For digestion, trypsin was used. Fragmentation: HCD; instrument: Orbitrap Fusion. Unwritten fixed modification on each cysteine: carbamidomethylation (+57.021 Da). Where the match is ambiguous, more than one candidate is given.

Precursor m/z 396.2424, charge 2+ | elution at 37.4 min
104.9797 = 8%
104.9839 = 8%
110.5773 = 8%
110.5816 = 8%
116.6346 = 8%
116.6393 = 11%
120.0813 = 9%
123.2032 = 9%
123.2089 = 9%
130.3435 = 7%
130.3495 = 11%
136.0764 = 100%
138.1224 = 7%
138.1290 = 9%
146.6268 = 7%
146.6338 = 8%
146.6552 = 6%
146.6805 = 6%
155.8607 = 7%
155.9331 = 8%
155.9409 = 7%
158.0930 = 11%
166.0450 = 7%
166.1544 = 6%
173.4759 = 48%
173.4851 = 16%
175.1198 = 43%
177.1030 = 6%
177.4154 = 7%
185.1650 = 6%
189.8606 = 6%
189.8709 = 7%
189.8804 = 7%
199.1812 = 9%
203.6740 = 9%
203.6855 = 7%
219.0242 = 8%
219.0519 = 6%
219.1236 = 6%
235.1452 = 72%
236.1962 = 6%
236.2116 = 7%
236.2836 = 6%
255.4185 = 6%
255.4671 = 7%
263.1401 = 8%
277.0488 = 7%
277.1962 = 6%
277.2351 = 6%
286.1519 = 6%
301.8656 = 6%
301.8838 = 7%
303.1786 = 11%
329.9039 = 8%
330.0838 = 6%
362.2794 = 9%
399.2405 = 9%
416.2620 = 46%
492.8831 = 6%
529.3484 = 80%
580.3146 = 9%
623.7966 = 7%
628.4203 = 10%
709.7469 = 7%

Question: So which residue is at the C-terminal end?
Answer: That is arginine (R).

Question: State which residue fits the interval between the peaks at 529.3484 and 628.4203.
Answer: Gap: 99.0719 | Match: valine (V) | Residue mass: 99.0684

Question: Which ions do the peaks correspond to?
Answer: 175.1198: y1 +R, 303.1786: y3 +GA, 416.2620: y4 +I, 529.3484: y5 +I, 628.4203: y6 +V, 263.1401: b2 +YV, 158.0930: y1-NH3, 286.1519: y3-NH3, 399.2405: y4-NH3, 235.1452: a2, 136.0764: imm. Y

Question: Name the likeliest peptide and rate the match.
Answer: YVIIGAR (99%)

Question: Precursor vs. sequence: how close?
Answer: The computed m/z is 396.2423; the error is therefore +0.2 ppm.